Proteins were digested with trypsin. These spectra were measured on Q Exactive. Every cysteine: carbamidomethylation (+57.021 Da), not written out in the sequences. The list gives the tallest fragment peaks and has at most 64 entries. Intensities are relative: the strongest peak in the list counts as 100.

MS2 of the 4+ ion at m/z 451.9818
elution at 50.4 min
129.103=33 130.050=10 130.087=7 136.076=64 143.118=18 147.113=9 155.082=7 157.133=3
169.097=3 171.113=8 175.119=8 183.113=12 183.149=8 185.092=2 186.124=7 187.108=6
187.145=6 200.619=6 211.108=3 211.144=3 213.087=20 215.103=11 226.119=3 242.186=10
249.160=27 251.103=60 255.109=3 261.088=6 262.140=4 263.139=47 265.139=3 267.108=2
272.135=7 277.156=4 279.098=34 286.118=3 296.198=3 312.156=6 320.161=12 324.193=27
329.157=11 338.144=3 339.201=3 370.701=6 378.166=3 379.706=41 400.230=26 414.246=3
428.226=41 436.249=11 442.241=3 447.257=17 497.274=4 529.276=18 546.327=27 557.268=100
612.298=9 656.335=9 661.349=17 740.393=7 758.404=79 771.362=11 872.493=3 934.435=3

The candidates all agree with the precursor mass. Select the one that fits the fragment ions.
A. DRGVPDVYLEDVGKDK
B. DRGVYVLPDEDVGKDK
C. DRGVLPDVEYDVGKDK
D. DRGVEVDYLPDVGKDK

DRGVEVDYLPDVGKDK, candidate D. Matching b and y ions: 9 for A, 8 for B, 8 for C and 15 for D.

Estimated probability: 0.99
Fragment annotation:
y1-H2O 129.10
y1-NH3 130.09
imm Y 136.08
y1 147.11
internal LP-CO 183.15
internal PD-CO 185.09
internal GK 186.12
y3-NH3^2+ 187.11
internal LP 211.14
internal PD 213.09
internal VD 215.10
internal YL-CO 249.16
internal DY-CO 251.10
b2-NH3 255.11
y2 262.14
b2 272.14
internal YL 277.16
internal DY 279.10
internal PDV 312.16
b6-NH3^2+ 320.16
b3 329.16
y7-H2O^2+ 370.70
internal VDY 378.17
y7^2+ 379.71
a4 400.23
b4 428.23
y8^2+ 436.25
internal RGVE 442.24
y4 447.26
internal PDVGK 497.27
a5 529.28
y5 546.33
b5 557.27
internal PDVGKD 612.30
b6 656.34
y6 661.35
y7-H2O 740.39
y7 758.40
b7 771.36
b8 934.44